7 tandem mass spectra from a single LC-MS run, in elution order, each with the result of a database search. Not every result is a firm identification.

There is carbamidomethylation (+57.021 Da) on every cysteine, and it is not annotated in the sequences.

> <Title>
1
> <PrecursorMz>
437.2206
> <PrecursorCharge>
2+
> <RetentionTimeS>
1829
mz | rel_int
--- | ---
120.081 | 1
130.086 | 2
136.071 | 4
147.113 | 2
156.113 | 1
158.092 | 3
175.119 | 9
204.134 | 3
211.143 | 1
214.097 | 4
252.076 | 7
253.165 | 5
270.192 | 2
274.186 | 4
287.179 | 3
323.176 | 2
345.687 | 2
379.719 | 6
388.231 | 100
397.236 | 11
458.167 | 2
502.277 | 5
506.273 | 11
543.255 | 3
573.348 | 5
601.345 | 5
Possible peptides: no confident match

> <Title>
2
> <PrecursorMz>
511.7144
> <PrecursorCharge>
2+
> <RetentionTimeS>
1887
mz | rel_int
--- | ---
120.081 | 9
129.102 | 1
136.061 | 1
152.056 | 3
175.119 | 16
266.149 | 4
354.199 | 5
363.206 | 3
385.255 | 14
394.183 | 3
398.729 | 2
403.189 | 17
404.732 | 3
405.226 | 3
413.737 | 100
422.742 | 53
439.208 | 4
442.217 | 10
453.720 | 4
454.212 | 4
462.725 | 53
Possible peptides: unknown

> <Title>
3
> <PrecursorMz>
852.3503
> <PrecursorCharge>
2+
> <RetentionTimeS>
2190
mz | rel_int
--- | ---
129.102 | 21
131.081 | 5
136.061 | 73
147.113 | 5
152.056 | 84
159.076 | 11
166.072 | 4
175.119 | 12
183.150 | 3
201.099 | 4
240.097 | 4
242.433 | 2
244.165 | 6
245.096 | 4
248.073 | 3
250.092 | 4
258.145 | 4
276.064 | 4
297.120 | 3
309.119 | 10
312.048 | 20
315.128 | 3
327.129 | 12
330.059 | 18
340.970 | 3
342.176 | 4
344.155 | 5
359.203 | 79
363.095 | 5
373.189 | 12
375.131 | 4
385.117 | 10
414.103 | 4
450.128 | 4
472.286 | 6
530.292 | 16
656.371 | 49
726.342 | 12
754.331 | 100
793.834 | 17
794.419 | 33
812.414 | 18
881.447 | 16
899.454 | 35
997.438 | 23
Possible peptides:
* SASSCDVSSS[Phospho]PSLPSR (prob. 75%)
* SASSCDVSS[Phospho]SPSLPSR (prob. 10%)
* none of these (prob. 15%)
Localization is not certain.
Organism: Homo sapiens
Labelled peaks, assuming the first: a2 at 131.081, b2 at 159.076, y1 at 175.119, b4-H2O at 315.128, y3-NH3 at 342.176, y3 at 359.203, internal-SCD at 363.095, internal-CDV at 375.131, internal-SSCD at 450.128, y4 at 472.286, y6 at 656.371, y9-H3PO4 at 899.454, y9 at 997.438

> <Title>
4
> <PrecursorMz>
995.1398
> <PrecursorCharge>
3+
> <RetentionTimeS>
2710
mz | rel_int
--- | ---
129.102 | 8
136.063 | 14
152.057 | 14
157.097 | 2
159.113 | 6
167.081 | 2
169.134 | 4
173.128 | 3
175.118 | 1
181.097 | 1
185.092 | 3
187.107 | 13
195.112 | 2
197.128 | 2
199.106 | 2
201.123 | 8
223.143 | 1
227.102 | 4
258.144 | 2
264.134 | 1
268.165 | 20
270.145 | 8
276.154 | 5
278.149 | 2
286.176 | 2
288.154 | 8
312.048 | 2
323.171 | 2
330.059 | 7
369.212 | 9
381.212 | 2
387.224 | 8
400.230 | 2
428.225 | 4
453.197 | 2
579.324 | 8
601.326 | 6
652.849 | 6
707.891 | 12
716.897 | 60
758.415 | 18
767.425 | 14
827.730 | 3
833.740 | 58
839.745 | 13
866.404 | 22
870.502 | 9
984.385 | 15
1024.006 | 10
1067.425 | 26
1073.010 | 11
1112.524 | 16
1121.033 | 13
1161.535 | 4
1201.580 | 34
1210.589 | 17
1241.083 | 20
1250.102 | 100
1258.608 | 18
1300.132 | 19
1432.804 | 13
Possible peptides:
* VSVTPPEESQNSDT[Phospho]PPRPDRLPLDEK (prob. 45%)
* VSVTPPEES[Phospho]QNSDTPPRPDRLPLDEK (prob. 25%)
* VSVTPPEESQNS[Phospho]DTPPRPDRLPLDEK (prob. 20%)
Localization is not certain.
Organism: Homo sapiens
Labelled peaks, assuming the first: y1-H2O at 129.102, a2 at 159.113, internal-VT-CO at 173.128, internal-TP-H2O at 181.097, b2 at 187.107, internal-PP at 195.112, internal-TP at 199.106, internal-VT at 201.123, internal-PE at 227.102, y2-H2O at 258.144, b3-H2O at 268.165, internal-SVT-H2O at 270.145, y2 at 276.154, b3 at 286.176, internal-SVT at 288.154, b4-H2O at 369.212, b4 at 387.224, internal-PPEE at 453.197, internal-PDRLP at 579.324, y5 at 601.326, y12-H2O^2 at 707.891, y12^2 at 716.897, y13-H3PO4^2 at 758.415, y7 at 870.502, y18-H3PO4^2 at 1024.006, y18^2 at 1073.010, y21-H3PO4^2 at 1201.580, y22-H3PO4^2 at 1250.102, y12 at 1432.804

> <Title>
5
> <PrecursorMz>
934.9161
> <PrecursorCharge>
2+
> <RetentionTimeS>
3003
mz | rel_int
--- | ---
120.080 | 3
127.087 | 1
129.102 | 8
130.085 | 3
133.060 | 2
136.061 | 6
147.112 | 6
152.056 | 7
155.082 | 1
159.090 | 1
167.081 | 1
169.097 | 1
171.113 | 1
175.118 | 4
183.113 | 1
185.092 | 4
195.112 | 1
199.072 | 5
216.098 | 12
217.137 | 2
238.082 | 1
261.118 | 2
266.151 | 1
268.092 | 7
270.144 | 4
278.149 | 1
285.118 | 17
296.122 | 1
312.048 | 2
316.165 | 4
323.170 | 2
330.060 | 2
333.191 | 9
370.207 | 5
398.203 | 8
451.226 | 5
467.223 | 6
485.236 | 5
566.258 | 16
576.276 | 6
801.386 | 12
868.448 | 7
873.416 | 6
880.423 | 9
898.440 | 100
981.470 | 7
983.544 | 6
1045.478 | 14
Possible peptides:
* SQS[Phospho]LSLQM[Oxidation]PPQQDWK (prob. 50%)
* SQSLS[Phospho]LQM[Oxidation]PPQQDWK (prob. 45%)
Localization is not certain.
Organism: Homo sapiens
Labelled peaks, assuming the first: y1-H2O at 129.102, y1-NH3 at 130.085, y1 at 147.112, imm W at 159.090, internal-PP at 195.112, b2-NH3 at 199.072, b2 at 216.098, b3-H3PO4 at 285.118, y2-NH3 at 316.165, internal-PPQ at 323.170, y2 at 333.191, b4-H3PO4 at 398.203, internal-PPQQ at 451.226, b5-H3PO4 at 485.236, internal-PPQQD at 566.258, y4 at 576.276, y6 at 801.386, b8-H3PO4 at 873.416, y7-H2O at 880.423, y7 at 898.440, y8-CH4SO at 981.470, y8 at 1045.478

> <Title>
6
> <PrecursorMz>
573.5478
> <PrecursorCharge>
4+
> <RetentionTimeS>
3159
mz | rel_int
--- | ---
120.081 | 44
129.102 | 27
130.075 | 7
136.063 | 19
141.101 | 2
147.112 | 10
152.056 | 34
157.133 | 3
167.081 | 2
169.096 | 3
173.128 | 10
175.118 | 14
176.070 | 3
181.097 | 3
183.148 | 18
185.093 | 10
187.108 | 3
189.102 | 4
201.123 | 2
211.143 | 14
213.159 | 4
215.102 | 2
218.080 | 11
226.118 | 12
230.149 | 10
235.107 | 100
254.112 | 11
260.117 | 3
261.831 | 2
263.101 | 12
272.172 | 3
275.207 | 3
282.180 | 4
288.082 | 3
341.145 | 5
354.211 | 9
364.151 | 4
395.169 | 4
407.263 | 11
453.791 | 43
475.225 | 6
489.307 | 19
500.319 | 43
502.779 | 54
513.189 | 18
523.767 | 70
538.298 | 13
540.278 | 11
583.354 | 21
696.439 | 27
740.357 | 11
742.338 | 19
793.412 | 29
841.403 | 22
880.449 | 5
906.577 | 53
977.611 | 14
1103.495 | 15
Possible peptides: no confident match

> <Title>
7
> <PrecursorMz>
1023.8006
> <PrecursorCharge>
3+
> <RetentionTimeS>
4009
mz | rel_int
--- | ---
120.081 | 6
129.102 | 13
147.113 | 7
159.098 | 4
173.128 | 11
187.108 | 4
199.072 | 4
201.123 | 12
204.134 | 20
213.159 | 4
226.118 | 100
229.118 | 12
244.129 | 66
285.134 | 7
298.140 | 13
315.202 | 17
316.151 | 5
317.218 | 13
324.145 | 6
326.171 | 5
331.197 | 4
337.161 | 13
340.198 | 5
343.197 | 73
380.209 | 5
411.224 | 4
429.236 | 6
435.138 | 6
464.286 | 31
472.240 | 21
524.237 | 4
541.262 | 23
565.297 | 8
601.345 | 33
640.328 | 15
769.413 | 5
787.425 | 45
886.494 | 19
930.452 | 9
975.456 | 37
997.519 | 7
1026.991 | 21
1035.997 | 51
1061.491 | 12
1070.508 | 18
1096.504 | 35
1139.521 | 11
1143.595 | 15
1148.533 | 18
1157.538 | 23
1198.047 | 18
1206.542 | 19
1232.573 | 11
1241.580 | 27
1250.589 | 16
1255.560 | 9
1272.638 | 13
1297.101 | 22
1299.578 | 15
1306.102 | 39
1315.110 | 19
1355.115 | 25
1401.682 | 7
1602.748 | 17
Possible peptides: unidentified

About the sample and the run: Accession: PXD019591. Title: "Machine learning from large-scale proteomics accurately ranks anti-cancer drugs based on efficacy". Biological source: Homo sapiens. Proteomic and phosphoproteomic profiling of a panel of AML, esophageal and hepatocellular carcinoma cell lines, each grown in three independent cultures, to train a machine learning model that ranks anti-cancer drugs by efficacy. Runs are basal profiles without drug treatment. The sample: material: cancer cell line. The digest was prepared with trypsin. The instrument was Q Exactive Plus.